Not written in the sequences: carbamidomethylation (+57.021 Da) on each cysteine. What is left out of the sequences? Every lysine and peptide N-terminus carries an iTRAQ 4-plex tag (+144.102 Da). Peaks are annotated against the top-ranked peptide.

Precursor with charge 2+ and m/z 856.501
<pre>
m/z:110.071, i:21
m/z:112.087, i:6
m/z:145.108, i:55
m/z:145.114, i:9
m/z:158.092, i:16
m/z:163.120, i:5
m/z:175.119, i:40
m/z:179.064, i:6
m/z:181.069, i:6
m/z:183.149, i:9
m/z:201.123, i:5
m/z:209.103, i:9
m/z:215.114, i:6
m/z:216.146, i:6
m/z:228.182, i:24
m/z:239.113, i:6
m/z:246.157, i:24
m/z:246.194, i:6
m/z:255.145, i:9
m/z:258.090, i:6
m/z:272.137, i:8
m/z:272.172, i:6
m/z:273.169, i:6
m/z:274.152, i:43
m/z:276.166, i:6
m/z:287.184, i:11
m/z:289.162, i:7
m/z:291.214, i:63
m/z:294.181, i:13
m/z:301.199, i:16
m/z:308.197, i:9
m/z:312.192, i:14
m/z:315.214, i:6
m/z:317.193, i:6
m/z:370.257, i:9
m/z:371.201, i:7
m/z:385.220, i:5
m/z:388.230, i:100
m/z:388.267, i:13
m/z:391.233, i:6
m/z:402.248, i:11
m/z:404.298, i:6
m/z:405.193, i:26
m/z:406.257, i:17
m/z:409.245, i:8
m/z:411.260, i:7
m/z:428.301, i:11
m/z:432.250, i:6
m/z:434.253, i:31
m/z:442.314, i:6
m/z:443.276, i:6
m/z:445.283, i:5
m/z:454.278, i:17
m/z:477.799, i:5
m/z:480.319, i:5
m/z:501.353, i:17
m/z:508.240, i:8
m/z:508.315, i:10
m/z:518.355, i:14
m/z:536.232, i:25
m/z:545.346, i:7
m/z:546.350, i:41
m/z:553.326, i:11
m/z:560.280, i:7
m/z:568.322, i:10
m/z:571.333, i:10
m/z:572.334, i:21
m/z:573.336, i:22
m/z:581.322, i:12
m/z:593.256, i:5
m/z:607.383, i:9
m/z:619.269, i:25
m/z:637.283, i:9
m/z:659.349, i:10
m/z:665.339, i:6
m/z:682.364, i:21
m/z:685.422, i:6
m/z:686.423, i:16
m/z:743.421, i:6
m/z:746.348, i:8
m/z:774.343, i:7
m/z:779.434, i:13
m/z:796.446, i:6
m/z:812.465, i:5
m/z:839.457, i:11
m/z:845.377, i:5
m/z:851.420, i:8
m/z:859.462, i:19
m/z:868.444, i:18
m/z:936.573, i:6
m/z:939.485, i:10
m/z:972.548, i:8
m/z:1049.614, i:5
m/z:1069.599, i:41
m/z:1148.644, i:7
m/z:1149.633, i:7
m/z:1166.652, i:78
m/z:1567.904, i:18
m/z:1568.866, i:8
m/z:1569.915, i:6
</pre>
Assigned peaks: y1 +R at 175.119; y3 +GG at 289.162; y4 +V at 388.230; y6 +GD at 560.280; y7 +V at 659.349; y9 +TV at 859.462; y10 +I at 972.548; y11 +P at 1069.599; y12 +P at 1166.652; b1 +E at 274.152; b2 +K at 546.350; y1-17 at 158.092; y2-17 at 215.114; y3-17 at 272.137; y4-17 at 371.201; y12-18 at 1148.644; y12-17 at 1149.633; b6-18 at 936.573; a1 at 246.157; a2 at 518.355; internal PIT-18 at 294.181; internal PPI at 308.197; internal PIT at 312.192; internal PPIT at 409.245; internal PITV at 411.260; internal PPITV at 508.315; internal PPITVV at 607.383; imm R-17 at 112.087; whole tag at 145.108
Leading candidate: EKPPITVVGDVGGR (0.99)
Mods: only the fixed ones
Calculated monoisotopic mass: 1710.9872 Da
Bonds covered: 10 of 13
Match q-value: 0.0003
Order not fixed by the main ion series: T6-V7, G9-D10

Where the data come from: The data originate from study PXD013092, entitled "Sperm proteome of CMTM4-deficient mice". Derived from Mus musculus. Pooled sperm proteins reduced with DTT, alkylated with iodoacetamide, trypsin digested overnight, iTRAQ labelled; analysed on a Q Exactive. Experimental condition: material: sperm; itraq mix: Cmtm4 knockout and wild type. The protein sample was treated with trypsin for digestion. Spectra were acquired on Q Exactive.